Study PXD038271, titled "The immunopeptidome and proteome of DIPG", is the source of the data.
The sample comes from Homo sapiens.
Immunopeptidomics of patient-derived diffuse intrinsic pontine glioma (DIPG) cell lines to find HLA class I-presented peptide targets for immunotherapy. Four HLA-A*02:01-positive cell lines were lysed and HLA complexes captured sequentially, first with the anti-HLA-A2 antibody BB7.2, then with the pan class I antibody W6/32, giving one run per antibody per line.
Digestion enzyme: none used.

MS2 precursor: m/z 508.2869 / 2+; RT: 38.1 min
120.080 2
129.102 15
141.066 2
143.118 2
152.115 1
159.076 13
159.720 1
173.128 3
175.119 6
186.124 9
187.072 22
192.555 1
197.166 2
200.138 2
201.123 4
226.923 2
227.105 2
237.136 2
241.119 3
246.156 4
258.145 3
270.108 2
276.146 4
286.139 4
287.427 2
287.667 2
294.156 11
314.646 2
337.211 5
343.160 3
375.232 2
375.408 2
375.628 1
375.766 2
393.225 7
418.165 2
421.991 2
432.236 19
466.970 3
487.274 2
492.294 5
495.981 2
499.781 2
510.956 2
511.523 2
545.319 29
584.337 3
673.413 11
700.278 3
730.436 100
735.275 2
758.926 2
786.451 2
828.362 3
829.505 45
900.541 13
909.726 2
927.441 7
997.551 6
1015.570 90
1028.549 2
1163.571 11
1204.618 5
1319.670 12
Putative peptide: DAVGKIWAR, 99%
Formula: C46H74N14O12; Backbone bonds with an ion: 8 of 8; Observed mass: 1014.559 Da
Peak annotations:
120.080 2 ?
129.102 15 ?
141.066 2 ?
143.118 2 ?
152.115 1 ?
159.076 13 a2
159.720 1 ?
173.128 3 ?
175.119 6 y1
186.124 9 GK internal
187.072 22 b2
192.555 1 ?
197.166 2 ?
200.138 2 ?
201.123 4 ?
226.923 2 ?
227.105 2 ?
237.136 2 ?
241.119 3 ?
246.156 4 y2
258.145 3 a3
270.108 2 ?
276.146 4 ?
286.139 4 b3
287.427 2 ?
287.667 2 ?
294.156 11 ?
314.646 2 ?
337.211 5 y5 2+
343.160 3 b4
375.232 2 ?
375.408 2 ?
375.628 1 ?
375.766 2 ?
393.225 7 ?
418.165 2 ?
421.991 2 ?
432.236 19 y3
466.970 3 ?
487.274 2 ?
492.294 5 ?
495.981 2 ?
499.781 2 prec-NH3 2+
510.956 2 ?
511.523 2 ?
545.319 29 y4
584.337 3 b6
673.413 11 y5
700.278 3 ?
730.436 100 y6
735.275 2 ?
758.926 2 ?
786.451 2 ?
828.362 3 ?
829.505 45 y7
900.541 13 y8
909.726 2 ?
927.441 7 ?
997.551 6 ?
1015.570 90 prec
1028.549 2 ?
1163.571 11 ?
1204.618 5 ?
1319.670 12 ?